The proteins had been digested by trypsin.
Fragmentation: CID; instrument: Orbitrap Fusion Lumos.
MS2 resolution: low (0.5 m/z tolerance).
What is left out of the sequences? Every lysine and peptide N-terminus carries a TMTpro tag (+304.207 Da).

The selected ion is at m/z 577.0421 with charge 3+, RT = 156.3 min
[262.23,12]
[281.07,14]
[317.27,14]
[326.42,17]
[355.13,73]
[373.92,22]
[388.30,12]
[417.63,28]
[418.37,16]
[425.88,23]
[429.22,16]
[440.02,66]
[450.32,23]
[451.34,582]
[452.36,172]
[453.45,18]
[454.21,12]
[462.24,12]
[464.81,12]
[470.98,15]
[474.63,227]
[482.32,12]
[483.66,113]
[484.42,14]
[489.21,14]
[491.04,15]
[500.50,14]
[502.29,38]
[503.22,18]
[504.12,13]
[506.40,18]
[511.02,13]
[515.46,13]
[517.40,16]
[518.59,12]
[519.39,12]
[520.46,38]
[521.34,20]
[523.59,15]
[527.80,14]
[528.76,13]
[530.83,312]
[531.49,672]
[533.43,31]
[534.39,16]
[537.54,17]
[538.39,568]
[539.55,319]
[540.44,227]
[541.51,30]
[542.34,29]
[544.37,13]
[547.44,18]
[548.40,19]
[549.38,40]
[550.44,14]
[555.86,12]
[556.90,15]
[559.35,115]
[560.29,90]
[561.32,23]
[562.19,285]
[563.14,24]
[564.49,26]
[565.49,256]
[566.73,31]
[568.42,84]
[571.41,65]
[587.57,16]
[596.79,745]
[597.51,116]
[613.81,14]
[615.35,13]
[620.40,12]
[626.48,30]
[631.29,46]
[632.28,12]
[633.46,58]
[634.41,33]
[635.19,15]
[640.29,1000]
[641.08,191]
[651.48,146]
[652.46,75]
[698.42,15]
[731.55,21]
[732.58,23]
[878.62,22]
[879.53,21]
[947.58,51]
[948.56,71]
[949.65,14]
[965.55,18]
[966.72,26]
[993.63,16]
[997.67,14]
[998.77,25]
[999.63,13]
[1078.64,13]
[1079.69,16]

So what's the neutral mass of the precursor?
Mass (neutral) 1728.104 Da, computed as (m/z − 1.00728) × 3.

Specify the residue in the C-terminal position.
Lysine, i.e. K.

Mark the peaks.
y1 = 451.34, y2 = 538.39, y3 = 651.48, y6 = 998.77, b2 = 531.49, b4 = 731.55, b5 = 878.62, b5^2+ = 440.02, b6^2+ = 483.66, b8^2+ = 596.79, b9^2+ = 640.29, y2-H2O = 520.46, y3-H2O = 633.46, b6-H2O = 947.58, b6-H2O^2+ = 474.63, b7-H2O^2+ = 530.83, y1 13C = 452.36, y3 13C = 652.46, y6 13C = 999.63

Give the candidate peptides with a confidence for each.
IISLFSLLSK (near certain, 99%)

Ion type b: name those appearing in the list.
b2, b4, b5, b6, b8 and b9.

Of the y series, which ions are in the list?
y1, y2, y3 and y6.